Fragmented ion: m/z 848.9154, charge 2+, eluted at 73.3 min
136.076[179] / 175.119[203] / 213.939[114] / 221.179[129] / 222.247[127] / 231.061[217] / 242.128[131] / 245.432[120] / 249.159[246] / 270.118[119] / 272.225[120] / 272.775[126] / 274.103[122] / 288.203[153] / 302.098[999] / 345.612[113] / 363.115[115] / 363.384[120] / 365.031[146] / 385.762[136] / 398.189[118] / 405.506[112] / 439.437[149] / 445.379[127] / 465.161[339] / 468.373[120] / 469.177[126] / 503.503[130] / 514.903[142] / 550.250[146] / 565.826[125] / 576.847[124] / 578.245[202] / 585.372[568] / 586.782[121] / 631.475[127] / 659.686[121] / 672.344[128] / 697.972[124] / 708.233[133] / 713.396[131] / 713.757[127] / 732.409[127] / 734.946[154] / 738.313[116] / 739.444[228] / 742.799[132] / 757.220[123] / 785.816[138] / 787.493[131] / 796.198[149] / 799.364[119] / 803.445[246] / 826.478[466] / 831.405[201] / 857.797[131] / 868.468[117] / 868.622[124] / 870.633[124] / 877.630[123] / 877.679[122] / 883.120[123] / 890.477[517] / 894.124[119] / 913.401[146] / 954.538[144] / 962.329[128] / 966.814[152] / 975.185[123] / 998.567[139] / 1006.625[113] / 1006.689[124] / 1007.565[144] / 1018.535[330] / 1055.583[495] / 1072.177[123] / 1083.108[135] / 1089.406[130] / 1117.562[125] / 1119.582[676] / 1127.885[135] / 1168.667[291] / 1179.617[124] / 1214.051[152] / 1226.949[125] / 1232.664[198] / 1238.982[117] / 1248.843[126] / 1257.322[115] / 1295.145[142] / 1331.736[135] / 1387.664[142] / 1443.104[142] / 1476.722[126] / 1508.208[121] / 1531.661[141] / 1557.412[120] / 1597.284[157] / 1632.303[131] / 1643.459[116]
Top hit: DDAYLTQSAM[Oxidation]PTVLR
Chance of being right: 99%
Elemental formula: C72H117N19O26S
Monoisotopic mass: 1695.8138 Da
Precursor error: +1.4 ppm
Matched intensity: 41%
Bond coverage: 11 of 14
Source protein: Guanosine nucleotide diphosphate dissociation inhibitor (CHLRE_09g388467v5, A8J146)
Neutral mass: 1695.816 Da
Order not shown by the fragments: P11-V13
Marked peaks: y1 (175.119), y2 (288.203), y5 (585.372), y6 (732.409), y7 (803.445), y8 (890.477), y9 (1018.535), y10 (1119.582), y11 (1232.664), b2 (231.061), b3 (302.098), b4 (465.161), b5 (578.245), y7-CH4SO (739.444), y8-CH4SO (826.478), y9-CH4SO (954.538), y10-CH4SO (1055.583), y11-CH4SO (1168.667), y12-CH4SO (1331.736), a3 (274.103), a5 (550.250), imm(Y) (136.076)

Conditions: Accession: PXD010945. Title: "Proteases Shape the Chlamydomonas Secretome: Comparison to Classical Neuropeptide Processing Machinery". Organism: Chlamydomonas reinhardtii. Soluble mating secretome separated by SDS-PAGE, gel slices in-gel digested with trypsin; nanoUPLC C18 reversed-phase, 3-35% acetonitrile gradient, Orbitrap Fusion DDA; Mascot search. Digestion: trypsin. MS used: Orbitrap Fusion.